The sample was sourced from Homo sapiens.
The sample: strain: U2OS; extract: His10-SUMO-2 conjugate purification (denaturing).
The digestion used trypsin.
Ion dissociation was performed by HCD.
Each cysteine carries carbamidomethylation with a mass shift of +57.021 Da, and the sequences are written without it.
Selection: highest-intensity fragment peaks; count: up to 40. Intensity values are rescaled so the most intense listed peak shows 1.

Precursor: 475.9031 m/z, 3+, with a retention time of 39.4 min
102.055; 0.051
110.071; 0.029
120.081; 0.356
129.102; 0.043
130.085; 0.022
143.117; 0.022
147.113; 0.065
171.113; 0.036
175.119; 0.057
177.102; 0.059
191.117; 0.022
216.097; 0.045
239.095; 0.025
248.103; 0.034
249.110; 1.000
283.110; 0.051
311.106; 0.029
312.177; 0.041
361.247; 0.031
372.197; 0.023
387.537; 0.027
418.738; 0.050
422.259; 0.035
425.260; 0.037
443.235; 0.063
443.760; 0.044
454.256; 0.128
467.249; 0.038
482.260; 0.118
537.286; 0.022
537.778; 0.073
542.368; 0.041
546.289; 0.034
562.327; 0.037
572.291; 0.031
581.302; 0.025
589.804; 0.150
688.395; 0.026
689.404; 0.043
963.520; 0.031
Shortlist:
#1 (+43.01)-GFSQSSNLHIHR (99%)
Mods: carbamylation on the N-terminus | Molecular formula: C60H92N22O19 | Calculated monoisotopic mass: 1424.6909 Da | Precursor mass error: -2.4 ppm | Bonds covered: 7 of 11 | Protein match: Zinc finger protein 239 (ZNF239, Q16600) | Position in protein: 355-366 | Neutral mass: 1424.687 Da | Order not shown by the fragments: G1-F2, S5-L8
Marked peaks: {"110.071": "immonium H", "120.081": "immonium F", "175.119": "y1", "248.103": "b2", "312.177": "y2", "425.260": "y3", "482.260": "y8 2+", "537.286": "y9-H2O 2+", "537.778": "y9-NH3 2+", "546.289": "y9 2+", "562.327": "y4", "589.804": "y10 2+", "963.520": "y8"}